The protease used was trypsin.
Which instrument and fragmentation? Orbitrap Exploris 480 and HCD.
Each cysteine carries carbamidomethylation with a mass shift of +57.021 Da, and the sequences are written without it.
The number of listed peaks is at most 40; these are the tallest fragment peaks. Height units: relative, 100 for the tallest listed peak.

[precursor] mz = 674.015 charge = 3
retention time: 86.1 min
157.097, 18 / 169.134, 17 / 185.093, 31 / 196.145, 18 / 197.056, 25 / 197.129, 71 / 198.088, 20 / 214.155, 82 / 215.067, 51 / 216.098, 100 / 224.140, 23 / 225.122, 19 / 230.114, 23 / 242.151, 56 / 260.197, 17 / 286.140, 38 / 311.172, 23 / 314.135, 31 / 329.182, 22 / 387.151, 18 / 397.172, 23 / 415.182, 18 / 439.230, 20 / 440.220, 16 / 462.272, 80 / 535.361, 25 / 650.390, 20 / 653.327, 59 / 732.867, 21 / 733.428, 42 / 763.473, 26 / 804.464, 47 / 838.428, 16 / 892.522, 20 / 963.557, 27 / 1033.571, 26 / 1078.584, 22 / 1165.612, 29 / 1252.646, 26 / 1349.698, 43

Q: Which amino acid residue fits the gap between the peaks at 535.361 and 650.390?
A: With a residue mass of 115.027, aspartate (D) matches the gap of 115.029.

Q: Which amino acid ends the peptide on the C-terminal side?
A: Lysine (K).

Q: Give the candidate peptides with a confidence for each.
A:
- QLSQVDPSSDAELDKFIK (almost certain)

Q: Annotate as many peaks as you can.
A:
internal SQ 216.098
a2 214.155
b6-H2O 653.327
b2 242.151
y12 1349.698
internal PS 185.093
y10 1165.612
y8 963.557
y6 763.473
y11 1252.646
y4 535.361
b3-H2O 311.172
b2-H2O 224.140
y9 1078.584
b3 329.182
y13^2 732.867
internal SQ-H2O 198.088
y7 892.522
b4-H2O 439.230
y5 650.390
b2-NH3 225.122
internal PS-CO 157.097
internal DPSS 387.151
y2 260.197
b4-NH3 440.220

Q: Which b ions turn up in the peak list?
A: b2 and b3.

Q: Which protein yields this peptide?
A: Cytosolic juvenile hormone binding protein 36 kDa subunit (cJHBP, Q9U557), residues 261 to 278.